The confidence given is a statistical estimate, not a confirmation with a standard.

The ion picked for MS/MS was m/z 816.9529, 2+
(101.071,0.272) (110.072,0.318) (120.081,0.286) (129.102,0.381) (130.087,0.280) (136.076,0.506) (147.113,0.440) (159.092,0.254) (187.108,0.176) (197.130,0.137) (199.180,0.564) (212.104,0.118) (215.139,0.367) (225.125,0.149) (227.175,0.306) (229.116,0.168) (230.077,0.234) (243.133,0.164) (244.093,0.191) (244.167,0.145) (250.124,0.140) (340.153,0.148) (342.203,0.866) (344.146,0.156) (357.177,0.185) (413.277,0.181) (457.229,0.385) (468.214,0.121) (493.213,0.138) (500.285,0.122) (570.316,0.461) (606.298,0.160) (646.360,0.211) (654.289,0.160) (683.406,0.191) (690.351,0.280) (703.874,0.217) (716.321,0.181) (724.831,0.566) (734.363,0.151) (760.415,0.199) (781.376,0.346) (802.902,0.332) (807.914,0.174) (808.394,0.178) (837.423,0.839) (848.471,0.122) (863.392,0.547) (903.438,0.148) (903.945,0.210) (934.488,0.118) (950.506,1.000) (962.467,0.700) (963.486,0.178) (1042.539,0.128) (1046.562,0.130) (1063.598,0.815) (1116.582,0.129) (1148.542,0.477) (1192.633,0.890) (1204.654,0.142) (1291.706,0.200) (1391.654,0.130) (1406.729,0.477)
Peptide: ILDVEIIFNERGSK 0.99
Mods: none | Precursor neutral mass: 1631.891 Da | Order not shown by the fragments: N9-S13
Peak labels:
ion	m/z
imm. F	120.08
y1-H2O	129.10
y1-NH3	130.09
y1	147.11
a2	199.18
EI-CO internal	215.14
EI-H2O internal	225.13
b2	227.18
LD internal	229.12
EI internal	243.13
NE internal	244.09
b3	342.20
DVE internal	344.15
LDVE internal	457.23
b5	570.32
y11++	646.36
b6	683.41
y6	690.35
y12++	703.87
y13++	760.42
y7	837.42
y8	950.51
y9-NH3	1046.56
y9	1063.60
y10	1192.63
y11	1291.71
y12	1406.73

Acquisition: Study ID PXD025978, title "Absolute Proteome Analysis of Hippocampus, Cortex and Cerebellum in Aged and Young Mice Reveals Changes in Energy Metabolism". The sample was taken from Mus musculus. Experimental condition: strain: C57BL/10J; extract: SDS lysate, MED FASP LysC and trypsin digest. Enzymatic digestion was performed using trypsin. Acquisition details: instrument Q Exactive HF, fragmentation HCD.